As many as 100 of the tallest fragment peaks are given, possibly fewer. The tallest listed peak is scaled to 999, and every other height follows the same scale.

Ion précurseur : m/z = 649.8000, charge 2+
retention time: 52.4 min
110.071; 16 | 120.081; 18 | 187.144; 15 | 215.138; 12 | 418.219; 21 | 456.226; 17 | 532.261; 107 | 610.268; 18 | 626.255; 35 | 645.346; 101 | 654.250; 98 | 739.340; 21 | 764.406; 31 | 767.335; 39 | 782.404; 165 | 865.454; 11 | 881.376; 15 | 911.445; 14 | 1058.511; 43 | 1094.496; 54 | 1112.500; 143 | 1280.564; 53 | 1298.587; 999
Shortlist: {"[Gln->pyro-Glu]-QEFEHINGRW": 0.99}
Monoisotopic mass: 1297.5840 Da
Mass error: +1.1 ppm
Bonds covered: 7 of 9
Source protein: Chromodomain-helicase-DNA-binding protein 3 (CHD3, Q12873)
Position in protein: 1503-1512
Species: Homo sapiens
Order not fixed by the main ion series: Q1-E2, G8-R9
Explained peaks: 1298.587: precursor, 782.404: y6, 532.261: y4, 645.346: y5, 654.250: b5, 1094.496: b9, 1058.511: y8, 767.335: b6, 626.255: a5, 418.219: y3, 739.340: a6, 120.081: Imm-F, 456.226: y7 2+, 110.071: Imm-H, 881.376: b7, 911.445: y7

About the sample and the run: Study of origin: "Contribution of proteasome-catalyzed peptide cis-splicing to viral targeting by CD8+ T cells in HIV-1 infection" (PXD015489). Sample from Homo sapiens. Sample preparation did not include digestion with a protease. Analysis was carried out on Orbitrap Fusion Lumos.